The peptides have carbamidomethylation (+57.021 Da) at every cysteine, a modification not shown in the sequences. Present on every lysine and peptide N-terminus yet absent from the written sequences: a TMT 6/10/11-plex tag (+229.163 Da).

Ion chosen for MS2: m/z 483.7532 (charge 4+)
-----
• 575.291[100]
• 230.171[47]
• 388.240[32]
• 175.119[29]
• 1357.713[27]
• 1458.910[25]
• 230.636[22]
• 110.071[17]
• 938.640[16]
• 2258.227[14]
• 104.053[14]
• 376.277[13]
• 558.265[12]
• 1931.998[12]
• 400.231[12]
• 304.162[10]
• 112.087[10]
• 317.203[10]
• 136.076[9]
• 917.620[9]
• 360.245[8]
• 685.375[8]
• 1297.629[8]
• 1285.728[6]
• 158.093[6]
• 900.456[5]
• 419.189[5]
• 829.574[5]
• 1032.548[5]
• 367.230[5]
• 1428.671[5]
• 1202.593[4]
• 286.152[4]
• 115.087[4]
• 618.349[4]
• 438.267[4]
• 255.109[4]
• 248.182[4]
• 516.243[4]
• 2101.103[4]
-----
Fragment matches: 175.119 -> y1 +R, 304.162 -> y2 +E, 230.636 -> y3(2+) +R, 575.291 -> y4 +D, 900.456 -> y7 +PLD, 317.203 -> b1 +S, 388.240 -> b2 +A, 618.349 -> b4 +VM, 1032.548 -> b8, 1357.713 -> b11 +PLD, 158.093 -> y1-17, 286.152 -> y2-18, 558.265 -> y4-17, 1297.629 -> y11-17, 1428.671 -> y12-17, 360.245 -> a2, 1931.998 -> precursor, 104.053 -> imm. M, 112.087 -> imm. R-17, 230.171 -> cleaved tag
Proposed peptide: SAVMSGNRPLDDRER
Assignment confidence: 99%
PTMs: only the fixed ones
Elemental formula: C75[13C]4H135N26[15N]O27S
Calculated mass: 1930.9846 Da
Explained intensity: 68%
Bonds covered: 8 of 14
Protein's organism: Homo sapiens
Neutral mass: 1930.984 Da
Stretches of unproven order: V3-M4, S5-R8, P9-D11

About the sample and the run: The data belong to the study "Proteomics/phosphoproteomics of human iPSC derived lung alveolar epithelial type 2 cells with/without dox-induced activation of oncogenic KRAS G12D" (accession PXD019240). The sample analysed here came from Homo sapiens. Human iPSC-derived alveolar epithelial type 2 cells (iAEC2s) engineered with a doxycycline-inducible oncogenic KRAS G12D cassette were used to model the earliest events of lung adenocarcinoma initiation. Dox-exposed and vehicle-exposed cells were compared by TMT-labelled deep proteomics and phosphoproteomics; all eight samples were pooled in one TMT set, so every run holds both conditions. Experimental condition: strain: iPSC line with NKX2-1 GFP and SFTPC tdTomato reporters; material: iPSC-derived alveolar epithelial type 2 cells; genotype: doxycycline-inducible KRAS G12D in AAVS1; extract: whole proteome; tmt mix: doxycycline vs vehicle. Proteins were subjected to digestion with trypsin. Note that the instrument was Q Exactive HF-X. Peaks come from MaxQuant's processed lists, in which most multiply charged fragments are given as 1+.